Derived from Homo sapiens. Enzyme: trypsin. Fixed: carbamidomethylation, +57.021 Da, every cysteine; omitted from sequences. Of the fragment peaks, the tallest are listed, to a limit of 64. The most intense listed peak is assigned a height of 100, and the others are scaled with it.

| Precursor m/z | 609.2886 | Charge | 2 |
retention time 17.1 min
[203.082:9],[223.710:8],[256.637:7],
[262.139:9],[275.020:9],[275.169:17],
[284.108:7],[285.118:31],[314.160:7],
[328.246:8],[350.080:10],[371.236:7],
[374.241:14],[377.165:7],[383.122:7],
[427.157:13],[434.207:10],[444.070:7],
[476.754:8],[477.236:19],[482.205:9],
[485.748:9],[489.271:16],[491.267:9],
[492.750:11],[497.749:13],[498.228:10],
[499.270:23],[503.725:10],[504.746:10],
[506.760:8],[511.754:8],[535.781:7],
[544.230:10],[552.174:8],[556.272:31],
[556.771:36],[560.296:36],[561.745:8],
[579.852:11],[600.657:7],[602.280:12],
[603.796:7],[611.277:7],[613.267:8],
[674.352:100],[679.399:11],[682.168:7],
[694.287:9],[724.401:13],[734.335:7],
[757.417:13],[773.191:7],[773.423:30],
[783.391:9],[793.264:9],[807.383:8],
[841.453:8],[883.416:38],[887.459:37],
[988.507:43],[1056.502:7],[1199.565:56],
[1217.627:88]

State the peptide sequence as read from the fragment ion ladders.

The precursor appears at m/z 609.2886 with charge 2+; its neutral mass is 1216.563 Da.

y ladder, read from the C-terminal end, beginning with water plus a proton (19.018):
y2 275.169: +256.151 = a gap that fits K + Q (order open)
y3 374.241: +99.072 = V
y4 489.271: +115.030 = D
y5 560.296: +71.025 = A
y6 674.352: +114.056 = N
y7 773.423: +99.071 = V
y8 887.459: +114.036 = N
y9 988.507: +101.048 = T
Subtracting the last y ion from MH+: 229.06 = a gap that fits D + N (order open)

That gives (229.06 Da)TNVNADV(256.151 Da); these steps do not settle the rest.

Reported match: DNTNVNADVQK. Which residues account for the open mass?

DN accounts for the 229.06 gap (calc. 229.070).
QK accounts for the 256.151 gap (calc. 256.154).
Whole peptide: calculated 1216.568 Da, measured 1216.563.

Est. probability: 99%
Identified fragments:
y2: 275.169
y3: 374.241
b4-H2O: 427.157
y9-H2O 2+: 485.748
y4: 489.271
b5: 544.230
y5: 560.296
y6: 674.352
y7: 773.423
y8: 887.459
y9: 988.507